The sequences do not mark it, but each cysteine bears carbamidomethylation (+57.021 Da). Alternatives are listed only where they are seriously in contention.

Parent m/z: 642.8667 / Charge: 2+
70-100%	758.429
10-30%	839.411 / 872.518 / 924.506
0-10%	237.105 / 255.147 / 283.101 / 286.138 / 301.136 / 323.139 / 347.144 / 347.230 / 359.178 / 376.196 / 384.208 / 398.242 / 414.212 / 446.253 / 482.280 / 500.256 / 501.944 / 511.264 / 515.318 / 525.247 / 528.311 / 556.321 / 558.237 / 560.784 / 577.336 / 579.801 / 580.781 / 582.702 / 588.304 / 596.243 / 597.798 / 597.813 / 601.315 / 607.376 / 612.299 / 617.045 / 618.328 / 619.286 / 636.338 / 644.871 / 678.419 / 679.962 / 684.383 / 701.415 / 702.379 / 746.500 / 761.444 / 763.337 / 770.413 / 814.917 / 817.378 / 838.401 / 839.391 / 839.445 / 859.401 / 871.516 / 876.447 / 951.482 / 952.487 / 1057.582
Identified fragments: 414.212 [b4]; 684.383 [y5-17]; 701.415 [y5]; 758.429 [y6]; 770.413 [b7]; 871.516 [y7]; 1057.582 [y8]
Peptide call: VGAWIGWQIVR (very strong)
Calculated mass: 1283.7139 Da
Explained intensity: 33%
Bonds covered: 5 of 10
Neutral mass: 1283.719 Da

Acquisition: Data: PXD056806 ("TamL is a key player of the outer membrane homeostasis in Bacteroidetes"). The sample was obtained from Flavobacterium johnsoniae. Conditions of this sample: medium: CYE medium. The digestion used trypsin. Acquisition was done on timsTOF Pro.